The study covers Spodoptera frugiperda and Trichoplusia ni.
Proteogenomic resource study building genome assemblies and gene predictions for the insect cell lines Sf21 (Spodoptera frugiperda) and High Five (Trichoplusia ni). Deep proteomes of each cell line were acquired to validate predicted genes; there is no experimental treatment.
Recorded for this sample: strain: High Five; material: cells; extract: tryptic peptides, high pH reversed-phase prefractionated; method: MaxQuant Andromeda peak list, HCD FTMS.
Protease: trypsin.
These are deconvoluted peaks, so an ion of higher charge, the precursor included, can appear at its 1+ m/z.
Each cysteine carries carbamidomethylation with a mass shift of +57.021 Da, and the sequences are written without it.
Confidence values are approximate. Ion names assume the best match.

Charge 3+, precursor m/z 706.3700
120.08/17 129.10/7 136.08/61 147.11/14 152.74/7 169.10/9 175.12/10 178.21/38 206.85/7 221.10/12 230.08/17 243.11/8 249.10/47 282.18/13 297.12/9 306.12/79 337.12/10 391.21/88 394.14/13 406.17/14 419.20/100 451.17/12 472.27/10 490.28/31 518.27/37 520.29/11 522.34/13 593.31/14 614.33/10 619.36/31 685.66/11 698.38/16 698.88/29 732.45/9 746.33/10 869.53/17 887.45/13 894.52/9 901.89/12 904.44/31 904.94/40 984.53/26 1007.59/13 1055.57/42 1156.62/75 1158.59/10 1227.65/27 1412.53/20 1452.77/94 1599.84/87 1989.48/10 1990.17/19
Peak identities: [(175.12, "y1 +R"), (520.29, "y4 +TML"), (619.36, "y5 +V"), (732.45, "y6 +L"), (984.53, "y8 +DH"), (1055.57, "y9 +A"), (1156.62, "y10 +T"), (1227.65, "y11 +A"), (614.33, "y11++"), (698.38, "y13++ +PA"), (1452.77, "y14 +G"), (1599.84, "y15 +F"), (249.10, "b2 +(pyro)-QH"), (306.12, "b3 +G"), (419.20, "b4 +L"), (518.27, "b5 +V"), (221.10, "a2"), (391.21, "a4"), (490.28, "a5"), (169.10, "int. PA"), (120.08, "immonium F")]
Possible peptides:
1. (pyro)-QHGLVFGPAATADHLVTMLR	99%
Molecular formula: C95H149N27O26S | Monoisotopic mass: 2116.0888 Da | Error: -0.3 ppm | Matched intensity: 63% | Bond coverage: 14 of 19 | Precursor neutral mass: 2116.088 Da